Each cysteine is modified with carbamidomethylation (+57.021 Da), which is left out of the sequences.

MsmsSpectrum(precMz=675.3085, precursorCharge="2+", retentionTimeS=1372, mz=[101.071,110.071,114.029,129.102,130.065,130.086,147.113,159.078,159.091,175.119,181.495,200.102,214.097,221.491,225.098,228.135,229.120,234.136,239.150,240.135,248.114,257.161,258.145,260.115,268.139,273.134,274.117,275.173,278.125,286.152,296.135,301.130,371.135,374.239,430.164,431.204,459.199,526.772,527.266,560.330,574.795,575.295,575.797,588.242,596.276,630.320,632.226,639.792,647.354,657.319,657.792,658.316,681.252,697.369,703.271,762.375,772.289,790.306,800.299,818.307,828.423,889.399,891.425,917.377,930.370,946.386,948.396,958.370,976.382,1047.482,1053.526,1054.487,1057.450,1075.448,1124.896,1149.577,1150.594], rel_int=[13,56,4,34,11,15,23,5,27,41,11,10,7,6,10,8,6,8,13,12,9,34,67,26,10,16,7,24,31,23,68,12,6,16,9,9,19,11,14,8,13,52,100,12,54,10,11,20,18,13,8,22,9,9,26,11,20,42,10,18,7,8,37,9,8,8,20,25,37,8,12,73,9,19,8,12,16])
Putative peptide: ASHYEDSWVQK
Reliability: 0.99
Modifications: none
Calculated monoisotopic mass: 1348.6048 Da
Explained intensity: 60%
Backbone bonds with an ion: 10 of 10
Protein: Serine aminopeptidase S33 domain-containing protein (TGME49_286580, S8F5C0)
Location: 133-143
Precursor neutral mass: 1348.602 Da
Peak annotations: 1054.487 [y8], 296.135 [b3], 258.145 [y2-NH3], 110.071 [imm H], 596.276 [y9++], 790.306 [b7], 976.382 [b8], 891.425 [y7], 257.161 [y2-H2O], 129.102 [y1-H2O], 278.125 [b3-H2O], 159.091 [imm W], 703.271 [b6], 958.370 [b8-H2O], 275.173 [y2], 147.113 [y1], 639.792 [y10++], 772.289 [b7-H2O], 459.199 [b4], 1075.448 [b9], 647.354 [y5], 273.134 [internal HY-CO], 374.239 [y3], 130.086 [y1-NH3], 101.071 [imm Q], 301.130 [internal HY], 588.242 [b5], 762.375 [y6], 268.139 [a3], 630.320 [y5-NH3], 225.098 [internal SH], 431.204 [a4], 1057.450 [b9-H2O], 228.135 [internal VQ], 274.117 [internal SW], 159.078 [b2]

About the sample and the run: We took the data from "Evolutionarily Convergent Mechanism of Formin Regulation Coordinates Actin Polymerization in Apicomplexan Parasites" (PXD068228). The sample analysed here came from Toxoplasma gondii ME49. Sample details: strain: ME49; extract: in-gel tryptic digest. Peptides were generated by digestion with trypsin. The spectra were recorded on Orbitrap Eclipse.